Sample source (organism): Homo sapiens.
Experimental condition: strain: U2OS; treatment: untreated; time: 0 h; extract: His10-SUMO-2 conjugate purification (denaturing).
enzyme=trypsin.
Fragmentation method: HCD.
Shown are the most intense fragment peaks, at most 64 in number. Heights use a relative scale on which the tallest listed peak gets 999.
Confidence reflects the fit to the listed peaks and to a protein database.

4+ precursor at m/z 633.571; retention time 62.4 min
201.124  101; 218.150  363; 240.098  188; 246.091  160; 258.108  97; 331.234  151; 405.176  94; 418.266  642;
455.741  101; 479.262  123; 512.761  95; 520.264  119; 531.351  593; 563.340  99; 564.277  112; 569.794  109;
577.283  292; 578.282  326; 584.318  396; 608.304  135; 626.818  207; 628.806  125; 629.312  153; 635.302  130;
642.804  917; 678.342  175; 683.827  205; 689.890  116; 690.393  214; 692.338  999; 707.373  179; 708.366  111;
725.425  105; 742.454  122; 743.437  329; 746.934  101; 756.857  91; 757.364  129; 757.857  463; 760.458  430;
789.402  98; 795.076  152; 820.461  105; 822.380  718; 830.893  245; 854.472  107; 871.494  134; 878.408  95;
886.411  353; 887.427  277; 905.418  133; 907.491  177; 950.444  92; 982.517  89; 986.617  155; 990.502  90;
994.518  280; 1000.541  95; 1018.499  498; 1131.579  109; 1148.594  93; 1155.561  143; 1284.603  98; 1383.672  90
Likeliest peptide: MNESTRSVLHEVMEQQTLSIAK
Estimated confidence: 0.99
Modified residues: none
Elemental formula: C105H179N31O37S2
Calculated mass: 2530.2520 Da
Matched intensity: 63%
From protein: DNA replication licensing factor MCM4 (MCM4, P33991)
Position in protein: 579-600
Order not fixed by the main ion series: M1-N2, E3-V8, A21-K22
Fragment assignments: y2+ +AK (218.15), y3+ +I (331.23), y4+ +S (418.27), y5+ +L (531.35), y7+ +QT (760.46), y10+ +MEQ (1148.59), b2+ +MN (246.09), b8+ (905.42), b9+ +L (1018.50), b10+ +H (1155.56), b10++ (578.28), b11+ +E (1284.60), b11++ (642.80), b12+ +V (1383.67), b12++ (692.34), b13++ +M (757.86), b14++ +E (822.38), b15++ +Q (886.41), b16++ +Q (950.44), y2-NH3+ (201.12), y7-NH3+ (743.44), y8-NH3+ (871.49), y10-NH3+ (1131.58), b12-NH3++ (683.83), a9+ (990.50), p-NH3++++ (629.31), int EQ-H2O (240.10), int EQ (258.11), int VLHE (479.26)